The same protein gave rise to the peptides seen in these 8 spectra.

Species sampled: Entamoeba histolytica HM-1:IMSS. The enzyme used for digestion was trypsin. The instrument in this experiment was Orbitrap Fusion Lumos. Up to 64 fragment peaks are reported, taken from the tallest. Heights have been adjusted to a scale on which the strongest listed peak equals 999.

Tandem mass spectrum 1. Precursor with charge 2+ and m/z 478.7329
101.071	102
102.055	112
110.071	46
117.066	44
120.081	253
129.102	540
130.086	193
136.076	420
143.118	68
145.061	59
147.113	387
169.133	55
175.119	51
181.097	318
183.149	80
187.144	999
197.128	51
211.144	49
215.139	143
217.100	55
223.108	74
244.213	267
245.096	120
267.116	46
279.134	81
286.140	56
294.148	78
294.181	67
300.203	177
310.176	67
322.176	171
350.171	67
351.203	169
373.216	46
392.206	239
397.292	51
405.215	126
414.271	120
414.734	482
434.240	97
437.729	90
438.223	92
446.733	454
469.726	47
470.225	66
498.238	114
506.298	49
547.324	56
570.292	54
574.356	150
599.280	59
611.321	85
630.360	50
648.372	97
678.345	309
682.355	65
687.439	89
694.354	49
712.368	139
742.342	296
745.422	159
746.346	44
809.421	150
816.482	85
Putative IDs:
1) M(+15.99)PTIM(+15.99)GFK [99%]
Marked peaks: 129.102 y1-H2O+, 446.733 parent-CH4SO++, 147.113 y1+, 181.097 b2-CH4SO+, 120.081 immonium F, 130.086 y1-NH3+, 351.203 y3+, 745.422 y7-CH4SO+, 809.421 y7+, 712.368 y6+, 405.215 y7++, 245.096 b2+, 498.238 y4+, 434.240 y4-CH4SO+, 648.372 y6-CH4SO+, 611.321 y5+, 294.181 y2+, 547.324 y5-CH4SO+, 217.100 a2+, 694.354 y6-H2O+, 469.726 parent-H2O++, 373.216 y7-CH4SO++

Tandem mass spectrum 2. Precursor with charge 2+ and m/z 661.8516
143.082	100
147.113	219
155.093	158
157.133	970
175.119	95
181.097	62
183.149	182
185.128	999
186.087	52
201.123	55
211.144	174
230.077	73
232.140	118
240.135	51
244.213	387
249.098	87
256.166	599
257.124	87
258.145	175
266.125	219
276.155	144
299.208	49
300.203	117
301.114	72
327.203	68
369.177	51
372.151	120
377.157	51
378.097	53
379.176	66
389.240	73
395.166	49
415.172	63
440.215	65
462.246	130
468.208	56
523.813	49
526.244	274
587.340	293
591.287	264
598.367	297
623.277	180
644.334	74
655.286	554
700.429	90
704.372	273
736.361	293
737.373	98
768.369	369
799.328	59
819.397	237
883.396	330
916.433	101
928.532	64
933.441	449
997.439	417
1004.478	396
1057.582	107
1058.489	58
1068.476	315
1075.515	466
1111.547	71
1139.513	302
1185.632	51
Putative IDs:
1) HQELDIPTIEK [99%]
Marked peaks: 587.340 y5+, 736.361 b6+, 147.113 y1+, 266.125 b2+, 623.277 b5+, 258.145 y2-H2O+, 276.155 y2+, 1057.582 y9+, 700.429 y6+, 249.098 b2-NH3+, 389.240 y3+, 928.532 y8+, 1185.632 y10+, 377.157 b3-H2O+, 395.166 b3+
Likely co-fragmented peptide: ALAANDIEFM(+15.99)GR (2+), giving 175.119 y1+, 185.128 b2+, 232.140 y2+, 256.166 b3+, 327.203 b4+, 379.176 y3+, 526.244 y4+, 655.286 y5+, 768.369 y6+, 883.396 y7+, 997.439 y8+, 1068.476 y9+, 1139.513 y10+

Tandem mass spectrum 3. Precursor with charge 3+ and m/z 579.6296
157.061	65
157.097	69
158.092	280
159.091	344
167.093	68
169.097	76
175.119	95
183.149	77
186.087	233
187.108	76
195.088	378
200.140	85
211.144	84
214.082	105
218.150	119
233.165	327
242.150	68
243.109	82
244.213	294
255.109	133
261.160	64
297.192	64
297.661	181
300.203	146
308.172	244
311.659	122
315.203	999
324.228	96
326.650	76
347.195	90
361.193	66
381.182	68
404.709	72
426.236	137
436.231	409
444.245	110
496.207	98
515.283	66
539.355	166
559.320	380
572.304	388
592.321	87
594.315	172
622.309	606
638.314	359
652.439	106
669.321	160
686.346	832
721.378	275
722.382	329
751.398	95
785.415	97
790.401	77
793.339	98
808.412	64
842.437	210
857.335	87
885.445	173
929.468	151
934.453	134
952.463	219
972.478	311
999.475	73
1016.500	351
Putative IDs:
1) GHIQWVSSGVNGAEPAK [99%]
Marked peaks: 315.203 y3+, 686.346 y7+, 622.309 b5+, 436.231 b4+, 572.304 y6+, 195.088 b2+, 638.314 b13-H2O++, 1016.500 y11+, 159.091 immonium W, 721.378 b6+, 308.172 b3+, 952.463 b9+, 842.437 y9+, 594.315 a5+, 669.321 y7-NH3+, 929.468 y10+, 426.236 y4-H2O+, 934.453 b9-H2O+, 311.659 b5++, 218.150 y2+, 444.245 y4+, 785.415 y8+, 200.140 y2-H2O+, 243.109 int(NGA), 790.401 b7-H2O+, 169.097 int(PA), 187.108 int(VS), 999.475 y11-NH3+, 404.709 b7++, 157.097 int(GV), 167.093 a2+, 242.150 int(IQ), 361.193 b6++, 515.283 y5+, 808.412 b7+, 297.192 y3-H2O+
Likely co-fragmented peptide: KSPILITQDM(+15.99)VDSM(+15.99)K (3+), giving 381.182 y3+, 496.207 y4+, 539.355 b5+, 652.439 b6+, 857.335 y7+

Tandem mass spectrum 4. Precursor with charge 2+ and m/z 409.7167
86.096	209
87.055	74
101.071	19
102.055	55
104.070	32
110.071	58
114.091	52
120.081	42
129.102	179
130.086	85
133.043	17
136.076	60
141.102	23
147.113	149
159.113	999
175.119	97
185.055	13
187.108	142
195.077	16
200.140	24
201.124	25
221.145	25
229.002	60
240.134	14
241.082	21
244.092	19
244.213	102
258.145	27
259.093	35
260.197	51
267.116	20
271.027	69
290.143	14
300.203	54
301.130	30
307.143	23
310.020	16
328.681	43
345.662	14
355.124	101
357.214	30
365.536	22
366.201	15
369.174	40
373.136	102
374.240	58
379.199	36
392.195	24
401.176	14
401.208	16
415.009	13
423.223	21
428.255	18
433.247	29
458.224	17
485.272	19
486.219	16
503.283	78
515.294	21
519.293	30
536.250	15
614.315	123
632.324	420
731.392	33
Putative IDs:
1) SVEENLK [99%]
Marked peaks: 159.113 a2+, 632.324 y5+, 86.096 immonium L/I, 129.102 y1-H2O+, 147.113 y1+, 187.108 b2+, 614.315 y5-H2O+, 373.136 int(EEN), 355.124 int(EEN-H2O), 130.086 y1-NH3+, 503.283 y4+, 87.055 immonium N, 374.240 y3+, 102.055 immonium E, 260.197 y2+, 259.093 int(EE), 731.392 y6+, 357.214 y3-NH3+, 241.082 int(EE-H2O), 485.272 y4-H2O+, 244.092 int(EN), 486.219 int(EENL), 366.201 y6++

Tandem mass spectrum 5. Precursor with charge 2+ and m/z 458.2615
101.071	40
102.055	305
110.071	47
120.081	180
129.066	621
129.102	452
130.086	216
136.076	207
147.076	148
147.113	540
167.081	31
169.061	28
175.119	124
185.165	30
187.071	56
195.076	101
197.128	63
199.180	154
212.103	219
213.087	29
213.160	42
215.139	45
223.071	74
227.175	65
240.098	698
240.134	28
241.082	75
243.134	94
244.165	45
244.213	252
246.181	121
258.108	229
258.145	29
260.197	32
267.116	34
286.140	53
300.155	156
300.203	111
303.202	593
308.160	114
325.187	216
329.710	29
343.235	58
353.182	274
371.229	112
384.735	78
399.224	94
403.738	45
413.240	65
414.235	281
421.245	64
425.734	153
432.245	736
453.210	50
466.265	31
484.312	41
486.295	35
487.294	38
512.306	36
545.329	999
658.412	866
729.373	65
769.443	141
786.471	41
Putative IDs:
1) EQIIEGVK [99%]
Marked peaks: 545.329 y5+, 658.412 y6+, 432.245 y4+, 240.098 b2-H2O+, 303.202 y3+, 147.113 y1+, 129.102 y1-H2O+, 102.055 a1+, 414.235 y4-H2O+, 353.182 b3-H2O+, 258.108 b2+, 130.086 y1-NH3+, 300.155 int(IEG), 199.180 int(II-CO), 769.443 y7-NH3+, 246.181 y2+, 399.224 int(IEGV), 243.134 int(IE), 384.735 y7-H2O++, 241.082 b2-NH3+, 227.175 int(II), 413.240 int(IIEG), 187.071 int(EG), 286.140 int(EGV), 215.139 int(IE-CO), 786.471 y7+, 101.071 immonium Q, 466.265 b4-H2O+, 329.710 y6++, 169.061 int(EG-H2O)

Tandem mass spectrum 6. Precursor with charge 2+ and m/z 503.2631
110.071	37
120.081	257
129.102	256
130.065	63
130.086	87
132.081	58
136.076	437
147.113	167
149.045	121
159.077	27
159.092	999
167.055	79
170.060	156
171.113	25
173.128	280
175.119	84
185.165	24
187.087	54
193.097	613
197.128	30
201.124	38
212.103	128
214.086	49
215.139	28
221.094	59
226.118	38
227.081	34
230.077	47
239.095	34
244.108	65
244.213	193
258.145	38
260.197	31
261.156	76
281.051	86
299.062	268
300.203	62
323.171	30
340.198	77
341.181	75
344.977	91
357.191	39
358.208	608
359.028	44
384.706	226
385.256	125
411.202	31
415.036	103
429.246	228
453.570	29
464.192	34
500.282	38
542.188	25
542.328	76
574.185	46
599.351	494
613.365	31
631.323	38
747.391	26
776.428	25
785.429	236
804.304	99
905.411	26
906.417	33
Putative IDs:
1) GYWGLAPNK [99%]
Marked peaks: 159.092 immonium W, 193.097 a2+, 358.208 y3+, 599.351 y6+, 136.076 immonium Y, 129.102 y1-H2O+, 785.429 y7+, 429.246 y4+, 384.706 y7-NH3++, 147.113 y1+, 212.103 int(PN), 130.086 y1-NH3+, 340.198 y3-H2O+, 261.156 y2+, 542.328 y5+, 341.181 y3-NH3+, 244.108 int(WG), 221.094 b2+, 357.191 int(WGL), 464.192 b4+, 171.113 int(GL)

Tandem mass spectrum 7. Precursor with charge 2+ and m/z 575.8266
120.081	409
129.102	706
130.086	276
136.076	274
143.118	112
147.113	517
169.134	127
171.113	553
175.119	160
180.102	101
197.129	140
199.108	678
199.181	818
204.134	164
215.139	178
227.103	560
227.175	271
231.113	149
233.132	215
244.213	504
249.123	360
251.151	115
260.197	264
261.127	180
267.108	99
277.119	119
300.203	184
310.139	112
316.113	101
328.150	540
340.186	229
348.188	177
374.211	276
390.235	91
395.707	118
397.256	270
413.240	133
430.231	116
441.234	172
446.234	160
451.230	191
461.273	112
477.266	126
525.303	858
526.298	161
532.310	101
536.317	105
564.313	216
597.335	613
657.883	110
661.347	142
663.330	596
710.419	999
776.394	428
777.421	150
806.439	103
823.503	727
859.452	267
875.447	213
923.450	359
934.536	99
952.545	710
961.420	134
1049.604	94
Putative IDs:
1) TPEILAEHLK [99%]
Marked peaks: 710.419 y6+, 525.303 y9++, 823.503 y7+, 952.545 y8+, 129.102 y1-H2O+, 199.108 b2+, 597.335 y5+, 227.103 int(PE), 171.113 a2+, 328.150 b3+, 147.113 y1+, 130.086 y1-NH3+, 397.256 y3+, 260.197 y2+, 340.186 int(PEI), 451.230 int(LAEH), 441.234 b4+, 526.298 y4+, 446.234 b8++, 413.240 a4+, 251.151 int(HL), 310.139 b3-H2O+, 934.536 y8-H2O+, 267.108 int(EH), 1049.604 y9+
Likely co-fragmented peptide: LIM(+15.99)IGESSVGK (2+), giving 204.134 y2+, 227.175 b2+, 374.211 b3+, 390.235 y4+, 477.266 y5+, 663.330 y7+, 923.450 y9+

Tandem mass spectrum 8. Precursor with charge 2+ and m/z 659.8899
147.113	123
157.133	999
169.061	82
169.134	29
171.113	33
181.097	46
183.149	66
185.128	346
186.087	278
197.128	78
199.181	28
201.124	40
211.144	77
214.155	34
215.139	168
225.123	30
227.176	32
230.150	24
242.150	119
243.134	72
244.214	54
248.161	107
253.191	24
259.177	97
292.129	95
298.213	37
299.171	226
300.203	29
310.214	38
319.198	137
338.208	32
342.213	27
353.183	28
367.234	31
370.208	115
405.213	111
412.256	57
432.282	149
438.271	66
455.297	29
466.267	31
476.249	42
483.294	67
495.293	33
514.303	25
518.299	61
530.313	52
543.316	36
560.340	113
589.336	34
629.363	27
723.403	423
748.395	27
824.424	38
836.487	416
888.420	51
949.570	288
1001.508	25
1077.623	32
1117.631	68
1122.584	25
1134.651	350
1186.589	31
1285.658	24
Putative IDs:
1) AIGQLLYQLATK [99%]
Marked peaks: 157.133 a2+, 723.403 y6+, 836.487 y7+, 1134.651 y10+, 185.128 b2+, 949.570 y8+, 186.087 int(GQ), 299.171 int(IGQ), 432.282 y4+, 319.198 y3+, 147.113 y1+, 242.150 b3+, 370.208 b4+, 560.340 y5+, 405.213 int(LYQ), 248.161 y2+, 292.129 int(YQ), 1117.631 y10-NH3+, 483.294 b5+, 518.299 int(QLLY), 412.256 int(IGQL), 530.313 y9-H2O++, 476.249 int(YQLA), 543.316 y5-NH3+, 214.155 a3+, 171.113 int(IG), 227.176 int(LL), 1077.623 y9+, 466.267 b5-NH3+, 455.297 a5+, 353.183 b4-NH3+, 199.181 int(LL-CO), 342.213 a4+, 230.150 y2-H2O+
Likely co-fragmented peptide: EIIQPLVNAILENM(+15.99)THK (3+), giving 243.134 b2+, 888.420 y7+, 1001.508 y8+, 1186.589 y10+, 1285.658 y11+

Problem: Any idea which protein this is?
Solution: glutamine--tRNA ligase (EHI_062700, C4M1P6).

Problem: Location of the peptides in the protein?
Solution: AIGQLLYQLATK (47-58), HQELDIPTIEK (94-104), EQIIEGVK (115-122), TPEILAEHLK (221-230), SVEENLK (353-359), MPTIMGFK (493-500), GYWGLAPNK (604-612), GHIQWVSSGVNGAEPAK (652-668).

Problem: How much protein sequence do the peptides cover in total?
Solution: That is 82 of 753 residues, so 11%.